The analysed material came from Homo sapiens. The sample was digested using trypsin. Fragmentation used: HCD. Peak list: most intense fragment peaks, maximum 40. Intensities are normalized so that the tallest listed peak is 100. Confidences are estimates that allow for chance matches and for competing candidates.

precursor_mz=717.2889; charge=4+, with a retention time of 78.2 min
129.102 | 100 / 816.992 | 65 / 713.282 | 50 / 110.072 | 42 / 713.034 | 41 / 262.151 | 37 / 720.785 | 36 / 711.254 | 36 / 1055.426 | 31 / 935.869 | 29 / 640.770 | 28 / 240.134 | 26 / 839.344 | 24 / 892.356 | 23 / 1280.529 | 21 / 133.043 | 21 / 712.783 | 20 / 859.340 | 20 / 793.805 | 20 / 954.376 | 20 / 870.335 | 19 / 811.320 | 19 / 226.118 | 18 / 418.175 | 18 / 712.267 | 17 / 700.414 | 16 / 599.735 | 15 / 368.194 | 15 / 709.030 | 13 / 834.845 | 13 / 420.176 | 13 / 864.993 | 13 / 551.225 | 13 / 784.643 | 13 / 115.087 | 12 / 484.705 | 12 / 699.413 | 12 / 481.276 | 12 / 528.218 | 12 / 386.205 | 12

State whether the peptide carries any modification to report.
Yes, list carbamidomethylation on C3, carbamidomethylation on C7, carbamidomethylation on C13, carbamidomethylation on C19 and carbamidomethylation on C20.

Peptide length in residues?
The peptide has 23 residues.

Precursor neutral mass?
2865.126 Da, obtained as 4 × (m/z − 1.00728).

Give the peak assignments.
110.072 is imm. H, 133.043 is imm. C(cam), 226.118 is PQ internal, 240.134 is b2-H2O, 262.151 is y2, 418.175 is b3, 420.176 is y6++, 528.218 is y8++, 551.225 is y4, 599.735 is b10++, 640.770 is y10++, 711.254 is y5, 712.267 is y11-NH3++, 712.783 is prec-H2O++++, 713.034 is prec-NH3++++, 713.282 is prec-NH3++++ isotope, 720.785 is y11++, 784.643 is y19+++, 793.805 is b13++, 816.992 is y20+++, 834.845 is y13++, 839.344 is y6, 859.340 is b7, 870.335 is y21+++, 892.356 is y14++, 935.869 is y15++, 954.376 is y7, 1055.426 is y8, 1280.529 is y10

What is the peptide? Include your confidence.
KEC[+57.0215]PPSC[+57.0215]HSDIDC[+57.0215]PQTDKC[+57.0215]C[+57.0215]ESR
Probability: 99%

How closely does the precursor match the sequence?
The calculated m/z is 717.2884, so the error is +0.7 ppm.

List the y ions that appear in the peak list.
y2, y4, y5, y6, y7, y8, y10, y11, y13, y14, y15, y19, y20 and y21.

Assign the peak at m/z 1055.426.
The peak at m/z 1055.426 belongs to y8, i.e. the last 8 residues (TDKCCESR), charge 1+.